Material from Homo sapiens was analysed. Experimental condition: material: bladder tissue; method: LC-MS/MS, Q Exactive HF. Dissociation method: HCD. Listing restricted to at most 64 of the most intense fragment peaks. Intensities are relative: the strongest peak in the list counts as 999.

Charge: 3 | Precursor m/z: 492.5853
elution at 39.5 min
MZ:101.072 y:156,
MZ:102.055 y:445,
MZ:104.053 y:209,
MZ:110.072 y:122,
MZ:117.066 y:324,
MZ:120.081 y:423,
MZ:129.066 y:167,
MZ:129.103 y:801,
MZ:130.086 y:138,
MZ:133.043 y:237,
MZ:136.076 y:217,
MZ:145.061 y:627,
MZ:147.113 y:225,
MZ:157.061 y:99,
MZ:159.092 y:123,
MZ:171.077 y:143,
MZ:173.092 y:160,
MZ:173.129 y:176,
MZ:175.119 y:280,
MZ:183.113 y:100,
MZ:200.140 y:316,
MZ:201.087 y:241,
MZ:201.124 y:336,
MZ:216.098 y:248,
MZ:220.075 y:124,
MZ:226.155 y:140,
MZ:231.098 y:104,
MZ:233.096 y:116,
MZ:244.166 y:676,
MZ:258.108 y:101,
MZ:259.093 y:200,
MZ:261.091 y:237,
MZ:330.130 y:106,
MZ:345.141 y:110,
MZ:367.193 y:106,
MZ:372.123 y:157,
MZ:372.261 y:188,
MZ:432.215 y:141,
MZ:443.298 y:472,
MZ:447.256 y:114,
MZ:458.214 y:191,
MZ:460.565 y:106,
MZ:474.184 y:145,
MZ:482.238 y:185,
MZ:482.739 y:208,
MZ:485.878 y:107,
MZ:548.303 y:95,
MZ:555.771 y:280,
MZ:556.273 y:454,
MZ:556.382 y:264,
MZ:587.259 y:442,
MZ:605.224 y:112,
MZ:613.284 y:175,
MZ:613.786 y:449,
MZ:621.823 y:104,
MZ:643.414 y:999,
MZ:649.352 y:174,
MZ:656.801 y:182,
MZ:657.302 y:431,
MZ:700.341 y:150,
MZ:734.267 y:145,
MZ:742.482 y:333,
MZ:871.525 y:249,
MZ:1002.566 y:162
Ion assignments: y1+ +K (147.113); y2+ +P (244.166); y3+ +K (372.261); y4+ +A (443.298); y5+ +L (556.382); y6+ +S (643.414); y7+ +V (742.482); y8+ +E (871.525); y9+ +M (1002.566); b2+ +SG (145.061); b3+ +A (216.098); b4+ +E (345.141); b5+ +E (474.184); b6+ +M (605.224); b7+ +E (734.267); y1-H2O+ (129.103); y1-NH3+ (130.086); y2-H2O+ (226.155); y11-H2O++ (621.823); a2+ (117.066); internal GAE (258.108); internal AEE (330.130); imm E (102.055); imm M (104.053)
Sequence: SGAEEMEVSLAKPK
Match confidence: 99%
Other candidates: n/a
Modifications: none | Elemental formula: C62H106N16O23S | Calculated mass: 1474.7337 Da | Species: Homo sapiens